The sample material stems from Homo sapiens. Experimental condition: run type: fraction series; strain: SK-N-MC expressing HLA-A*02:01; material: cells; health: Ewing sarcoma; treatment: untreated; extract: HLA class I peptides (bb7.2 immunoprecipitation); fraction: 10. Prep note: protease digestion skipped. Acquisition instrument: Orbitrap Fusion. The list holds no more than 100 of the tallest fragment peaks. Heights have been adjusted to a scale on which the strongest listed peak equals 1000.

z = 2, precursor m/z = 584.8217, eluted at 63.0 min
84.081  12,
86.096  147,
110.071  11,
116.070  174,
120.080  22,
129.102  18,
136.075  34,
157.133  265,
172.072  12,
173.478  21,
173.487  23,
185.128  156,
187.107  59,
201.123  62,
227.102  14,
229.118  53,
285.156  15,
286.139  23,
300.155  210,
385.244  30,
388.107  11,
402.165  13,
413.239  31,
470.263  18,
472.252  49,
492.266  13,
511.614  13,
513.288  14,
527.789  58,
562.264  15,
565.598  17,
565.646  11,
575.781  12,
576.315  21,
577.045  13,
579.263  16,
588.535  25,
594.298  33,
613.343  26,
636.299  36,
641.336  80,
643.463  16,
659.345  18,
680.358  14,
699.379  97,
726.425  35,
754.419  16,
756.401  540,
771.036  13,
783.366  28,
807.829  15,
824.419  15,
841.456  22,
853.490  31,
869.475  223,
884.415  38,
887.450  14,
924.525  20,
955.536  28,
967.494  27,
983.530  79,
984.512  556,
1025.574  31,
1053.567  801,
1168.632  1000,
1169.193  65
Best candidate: ALDLGNIRAEP, probability 0.99
Modifications: none
Mass error: +3.5 ppm
Intensity explained: 82%
Ion assignments: 1168.632 = prec, 1053.567 = b10, 984.512 = y9, 756.401 = y7, 157.133 = a2, 869.475 = y8, 300.155 = b3, 116.070 = y1, 185.128 = b2, 86.096 = immonium L/I, 699.379 = y6, 201.123 = LD-CO internal, 229.118 = LD internal, 472.252 = y4, 853.490 = b8, 1025.574 = a10, 413.239 = b4, 385.244 = a4, 967.494 = y9-NH3, 286.139 = DLG internal, 924.525 = b9, 470.263 = b5, 285.156 = LGN internal, 680.358 = b7-NH3, 227.102 = y2-H2O, 172.072 = GN internal